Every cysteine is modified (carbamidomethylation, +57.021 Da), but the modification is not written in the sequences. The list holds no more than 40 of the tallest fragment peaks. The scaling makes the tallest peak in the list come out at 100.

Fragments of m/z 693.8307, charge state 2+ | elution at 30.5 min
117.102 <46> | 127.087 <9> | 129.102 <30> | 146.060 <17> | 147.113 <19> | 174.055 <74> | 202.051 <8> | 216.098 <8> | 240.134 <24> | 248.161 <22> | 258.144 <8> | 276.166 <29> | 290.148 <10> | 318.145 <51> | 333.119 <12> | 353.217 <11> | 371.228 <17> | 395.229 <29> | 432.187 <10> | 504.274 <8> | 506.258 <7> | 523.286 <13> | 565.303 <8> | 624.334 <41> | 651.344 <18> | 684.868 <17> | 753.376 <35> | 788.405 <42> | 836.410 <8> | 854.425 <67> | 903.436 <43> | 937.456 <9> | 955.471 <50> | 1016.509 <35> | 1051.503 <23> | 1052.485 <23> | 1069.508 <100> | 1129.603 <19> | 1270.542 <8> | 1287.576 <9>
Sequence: VW(diox)NTTETQFTK
ID confidence: 90%
Not ruled out: n/a
Chemical formula: C61H91N15O22 | Calculated monoisotopic mass: 1385.6463 Da | Error: +0.4 ppm | Matched intensity: 57% | Bond coverage: 10 of 10 | Source protein: Ran guanine nucleotide release factor (SMACR_05916, A0A8S8ZTW3) | Order taken from the database: none
What each peak is: 129.10 is y(1)-H2O | 147.11 is y(1) | 216.10 is int NT | 248.16 is y(2) | 290.15 is a(2) | 318.15 is b(2) | 333.12 is int W(diox)N | 395.23 is y(3) | 432.19 is b(3) | 506.26 is y(4)-NH3 | 523.29 is y(4) | 624.33 is y(5) | 753.38 is y(6) | 836.41 is y(7)-H2O | 854.43 is y(7) | 937.46 is y(8)-H2O | 955.47 is y(8) | 1051.50 is y(9)-H2O | 1052.49 is y(9)-NH3 | 1069.51 is y(9) | 1287.58 is y(10)

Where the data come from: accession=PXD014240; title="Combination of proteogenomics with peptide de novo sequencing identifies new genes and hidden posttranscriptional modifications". Organism: Sordaria macrospora. The digesting enzyme was trypsin.